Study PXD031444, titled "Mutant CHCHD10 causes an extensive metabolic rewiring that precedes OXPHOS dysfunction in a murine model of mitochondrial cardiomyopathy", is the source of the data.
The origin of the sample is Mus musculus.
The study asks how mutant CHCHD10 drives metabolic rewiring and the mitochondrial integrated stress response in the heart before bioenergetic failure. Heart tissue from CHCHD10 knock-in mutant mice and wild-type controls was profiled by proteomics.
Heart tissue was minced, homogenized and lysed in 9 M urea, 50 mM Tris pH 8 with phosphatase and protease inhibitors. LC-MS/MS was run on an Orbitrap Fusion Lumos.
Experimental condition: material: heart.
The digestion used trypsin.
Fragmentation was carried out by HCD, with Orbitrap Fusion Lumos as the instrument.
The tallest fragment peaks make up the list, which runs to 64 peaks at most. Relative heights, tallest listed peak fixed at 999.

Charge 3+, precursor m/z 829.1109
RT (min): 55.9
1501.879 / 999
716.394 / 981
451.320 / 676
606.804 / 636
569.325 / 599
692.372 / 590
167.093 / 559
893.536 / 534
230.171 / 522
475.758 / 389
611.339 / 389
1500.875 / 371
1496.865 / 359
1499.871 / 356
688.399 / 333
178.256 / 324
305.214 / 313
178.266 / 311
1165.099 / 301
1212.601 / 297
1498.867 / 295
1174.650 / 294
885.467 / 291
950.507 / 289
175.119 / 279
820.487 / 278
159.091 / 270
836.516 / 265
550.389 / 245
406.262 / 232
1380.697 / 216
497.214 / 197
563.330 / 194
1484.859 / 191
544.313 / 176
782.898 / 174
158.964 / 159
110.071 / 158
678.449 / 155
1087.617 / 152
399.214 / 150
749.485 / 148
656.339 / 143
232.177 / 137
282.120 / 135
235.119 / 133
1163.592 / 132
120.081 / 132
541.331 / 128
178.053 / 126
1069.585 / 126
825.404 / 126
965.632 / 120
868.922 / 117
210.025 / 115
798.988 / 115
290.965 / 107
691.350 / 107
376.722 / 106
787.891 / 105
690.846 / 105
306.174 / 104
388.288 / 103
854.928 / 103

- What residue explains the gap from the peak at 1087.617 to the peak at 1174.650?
  For a gap of 87.033, the match is serine (S), with residue mass 87.032.

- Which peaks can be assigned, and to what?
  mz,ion
716.394,b3
606.804,b7 2+
569.325,b2
893.536,y6
475.758,b5 2+
688.399,a3
305.214,cleaved tag
1212.601,b7
1174.650,y9
885.467,y14 2+
950.507,b5
406.262,b1
1380.697,b9-H2O
497.214,PHFD internal
544.313,y8 2+
110.071,imm. H
1087.617,y8
656.339,b8 2+
282.120,SHG internal
120.081,imm. F
541.331,a2
691.350,b9-H2O 2+ isotope
787.891,b11-H2O 2+
690.846,b9-H2O 2+

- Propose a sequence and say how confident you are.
  [TMTpro]-TYFPHFDVSHGSAQVK[TMTpro]G
How sure: 98%
Next best: none

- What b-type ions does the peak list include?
  b1, b2, b3, b5, b7 and b8.

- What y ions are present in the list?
  y6, y8, y9 and y14.

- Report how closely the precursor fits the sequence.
  The m/z should be 829.1088 in theory, so the error is +2.5 ppm.